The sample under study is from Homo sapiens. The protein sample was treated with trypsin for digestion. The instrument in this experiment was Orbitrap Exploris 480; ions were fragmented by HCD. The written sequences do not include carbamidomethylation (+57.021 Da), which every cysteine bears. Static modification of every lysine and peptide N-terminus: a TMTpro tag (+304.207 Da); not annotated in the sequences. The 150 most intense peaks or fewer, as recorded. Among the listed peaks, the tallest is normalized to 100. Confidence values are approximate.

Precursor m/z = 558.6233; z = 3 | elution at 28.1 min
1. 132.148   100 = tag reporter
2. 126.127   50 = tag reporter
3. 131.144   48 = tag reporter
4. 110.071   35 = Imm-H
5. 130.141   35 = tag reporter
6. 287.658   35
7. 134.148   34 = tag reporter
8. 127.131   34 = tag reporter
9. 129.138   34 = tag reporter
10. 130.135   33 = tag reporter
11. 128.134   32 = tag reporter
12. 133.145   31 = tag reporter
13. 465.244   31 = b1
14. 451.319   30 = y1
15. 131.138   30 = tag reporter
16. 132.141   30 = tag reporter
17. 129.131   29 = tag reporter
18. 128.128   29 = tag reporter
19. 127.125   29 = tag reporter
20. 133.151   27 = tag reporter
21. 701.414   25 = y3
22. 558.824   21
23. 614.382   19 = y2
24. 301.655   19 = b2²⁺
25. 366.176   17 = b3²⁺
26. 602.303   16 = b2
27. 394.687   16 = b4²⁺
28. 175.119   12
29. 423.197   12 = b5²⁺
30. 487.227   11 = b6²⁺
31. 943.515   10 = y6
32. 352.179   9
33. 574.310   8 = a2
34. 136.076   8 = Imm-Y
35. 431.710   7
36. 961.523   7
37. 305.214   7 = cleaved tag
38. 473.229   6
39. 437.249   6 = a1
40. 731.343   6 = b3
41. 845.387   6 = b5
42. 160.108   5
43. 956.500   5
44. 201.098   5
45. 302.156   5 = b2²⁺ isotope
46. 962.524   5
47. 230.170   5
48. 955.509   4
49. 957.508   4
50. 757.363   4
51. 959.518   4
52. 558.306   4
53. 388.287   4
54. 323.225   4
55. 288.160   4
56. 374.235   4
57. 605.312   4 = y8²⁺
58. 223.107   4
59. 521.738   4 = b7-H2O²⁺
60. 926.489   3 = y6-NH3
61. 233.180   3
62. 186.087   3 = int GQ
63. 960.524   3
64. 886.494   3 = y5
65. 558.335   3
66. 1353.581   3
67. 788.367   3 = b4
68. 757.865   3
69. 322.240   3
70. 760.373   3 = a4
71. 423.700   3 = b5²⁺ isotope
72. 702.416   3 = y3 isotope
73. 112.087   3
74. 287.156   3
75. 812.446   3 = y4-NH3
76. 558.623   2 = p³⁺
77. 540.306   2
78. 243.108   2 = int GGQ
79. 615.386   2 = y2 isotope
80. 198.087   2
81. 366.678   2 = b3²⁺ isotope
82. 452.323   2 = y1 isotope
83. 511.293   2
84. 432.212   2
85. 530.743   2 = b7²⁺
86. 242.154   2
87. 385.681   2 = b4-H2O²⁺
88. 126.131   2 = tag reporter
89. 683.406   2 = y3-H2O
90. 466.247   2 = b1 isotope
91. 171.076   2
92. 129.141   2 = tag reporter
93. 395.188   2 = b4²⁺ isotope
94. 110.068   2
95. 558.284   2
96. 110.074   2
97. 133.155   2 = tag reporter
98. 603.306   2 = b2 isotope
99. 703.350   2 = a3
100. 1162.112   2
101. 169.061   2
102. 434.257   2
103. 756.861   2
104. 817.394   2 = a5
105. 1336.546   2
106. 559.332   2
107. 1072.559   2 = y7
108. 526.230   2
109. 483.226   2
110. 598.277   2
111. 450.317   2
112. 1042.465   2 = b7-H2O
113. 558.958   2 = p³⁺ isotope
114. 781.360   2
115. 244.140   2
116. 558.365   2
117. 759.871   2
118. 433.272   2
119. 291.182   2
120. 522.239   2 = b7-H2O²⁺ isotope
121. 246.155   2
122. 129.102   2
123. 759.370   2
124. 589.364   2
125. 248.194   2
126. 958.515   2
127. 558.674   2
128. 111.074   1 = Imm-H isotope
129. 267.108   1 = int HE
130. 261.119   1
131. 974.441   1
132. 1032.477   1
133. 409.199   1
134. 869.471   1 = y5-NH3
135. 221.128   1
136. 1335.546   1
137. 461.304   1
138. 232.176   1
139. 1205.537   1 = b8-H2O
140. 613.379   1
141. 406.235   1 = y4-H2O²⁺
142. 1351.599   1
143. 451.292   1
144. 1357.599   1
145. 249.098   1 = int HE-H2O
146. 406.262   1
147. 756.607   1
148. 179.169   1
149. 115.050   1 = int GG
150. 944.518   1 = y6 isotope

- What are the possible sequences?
  CHEGGQSYK
Match probability: 99%

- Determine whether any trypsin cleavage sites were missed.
  Missed sites: 0.